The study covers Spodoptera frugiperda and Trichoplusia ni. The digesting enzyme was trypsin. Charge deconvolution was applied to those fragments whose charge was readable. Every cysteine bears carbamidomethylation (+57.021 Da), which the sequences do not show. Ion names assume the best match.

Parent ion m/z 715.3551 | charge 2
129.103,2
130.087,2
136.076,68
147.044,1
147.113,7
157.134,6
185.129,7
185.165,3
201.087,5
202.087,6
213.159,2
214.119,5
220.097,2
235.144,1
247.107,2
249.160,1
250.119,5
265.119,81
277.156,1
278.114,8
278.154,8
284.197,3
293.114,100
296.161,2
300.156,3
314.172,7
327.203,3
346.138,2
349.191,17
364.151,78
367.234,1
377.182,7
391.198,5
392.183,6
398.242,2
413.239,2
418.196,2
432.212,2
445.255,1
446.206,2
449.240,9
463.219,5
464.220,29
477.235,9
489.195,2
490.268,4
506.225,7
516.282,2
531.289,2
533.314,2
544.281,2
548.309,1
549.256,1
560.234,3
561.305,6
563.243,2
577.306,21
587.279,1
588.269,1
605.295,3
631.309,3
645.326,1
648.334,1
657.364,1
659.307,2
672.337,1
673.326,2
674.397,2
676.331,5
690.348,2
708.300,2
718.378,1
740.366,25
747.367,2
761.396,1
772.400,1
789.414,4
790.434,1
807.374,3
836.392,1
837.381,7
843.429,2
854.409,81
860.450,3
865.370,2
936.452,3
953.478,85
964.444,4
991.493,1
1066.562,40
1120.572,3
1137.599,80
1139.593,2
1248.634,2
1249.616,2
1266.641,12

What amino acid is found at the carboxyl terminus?
Residue: lysine (K).

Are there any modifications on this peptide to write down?
No, none.

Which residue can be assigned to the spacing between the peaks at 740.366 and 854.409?
The step is 114.043; asparagine (N) has residue mass 114.043 and matches it.

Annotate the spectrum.
y1 +K (147.11), y2 +M (278.15), y3 +A (349.19), y4 +D (464.22), y5 +I (577.31), y6 +Y (740.37), y7 +N (854.41), y8 +V (953.48), y9 +L (1066.56), y10 +A (1137.60), y11 +E (1266.64), b2 +YE (293.11), b3 +A (364.15), b4 +L (477.24), b6 +VN (690.35), y1-H2O (129.10), y1-NH3 (130.09), y4-H2O (446.21), y7-NH3 (837.38), y8-NH3 (936.45), y10-NH3 (1120.57), y11-H2O (1248.63), y11-NH3 (1249.62), b3-H2O (346.14), b6-H2O (672.34), b6-NH3 (673.33), a2 (265.12), a4 (449.24), AL-CO internal (157.13), AL internal (185.13), LV-CO internal (185.17), EA internal (201.09), LV internal (213.16), VN internal (214.12), YI-CO internal (249.16), NY-CO internal (250.12), YI internal (277.16), NY internal (278.11), ALV internal (284.20), EAL-H2O internal (296.16), IDA internal (300.16), EAL internal (314.17), LVN internal (327.20), VNY internal (377.18), NYI internal (391.20), YID internal (392.18), ALVN internal (398.24), EALV internal (413.24), YIDA internal (463.22), LVNY internal (490.27), NYID internal (506.23), imm. Y (136.08)

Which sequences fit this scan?
YEALVNYIDAMK
Assignment confidence: 99%

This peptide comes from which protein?
Pyrimidodiazepine synthase-like (LOC113501099, A0A7E5WB72, Trichoplusia ni), residues 196 to 207.

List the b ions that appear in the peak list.
b2, b3, b4 and b6.

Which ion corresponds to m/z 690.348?
The signal at m/z 690.348 is annotated b6: the first 6 residues (YEALVN), charge 1+.